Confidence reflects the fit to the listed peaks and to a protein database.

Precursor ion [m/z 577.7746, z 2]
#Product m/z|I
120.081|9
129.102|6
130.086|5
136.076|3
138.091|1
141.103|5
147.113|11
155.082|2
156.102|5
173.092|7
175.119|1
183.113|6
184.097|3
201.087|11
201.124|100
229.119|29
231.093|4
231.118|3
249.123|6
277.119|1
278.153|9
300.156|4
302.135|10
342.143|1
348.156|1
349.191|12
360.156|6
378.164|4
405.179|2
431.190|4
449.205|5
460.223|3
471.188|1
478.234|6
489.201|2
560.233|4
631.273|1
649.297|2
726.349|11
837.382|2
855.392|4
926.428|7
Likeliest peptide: DLAEFTEAMK [99%]
PTMs: none | Elemental formula: C50H79N11O18S | Mass error: +1.8 ppm | Matched intensity: 85% | Cleavages seen: 7 of 9 | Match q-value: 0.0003 | Protein: Conserved domain protein (TDE_2369, Q73K53) | Location: 348-357 | Organism: Treponema denticola | Precursor neutral mass: 1153.535 Da
Peak assignments: [(120.081, "imm(F)"), (129.102, "y(1)-H2O"), (130.086, "y(1)-NH3"), (147.113, "y(1)"), (173.092, "AE-CO internal"), (201.087, "AE internal"), (201.124, "a(2)"), (229.119, "b(2)"), (249.123, "FT internal"), (277.119, "EF internal"), (278.153, "y(2)"), (300.156, "b(3)"), (302.135, "TEA internal"), (348.156, "AEF internal"), (349.191, "y(3)"), (360.156, "EFT-H2O internal"), (378.164, "EFT internal"), (449.205, "AEFT internal"), (460.223, "y(4)-H2O"), (478.234, "y(4)"), (726.349, "y(6)"), (837.382, "y(7)-H2O"), (855.392, "y(7)"), (926.428, "y(8)")]

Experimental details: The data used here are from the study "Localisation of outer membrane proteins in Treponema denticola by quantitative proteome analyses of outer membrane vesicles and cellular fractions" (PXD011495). Material from Treponema denticola ATCC 35405 was analysed. Recorded for this sample: strain: ATCC 35405. Digested with trypsin. Precursors were fragmented using HCD; instrument: Q Exactive.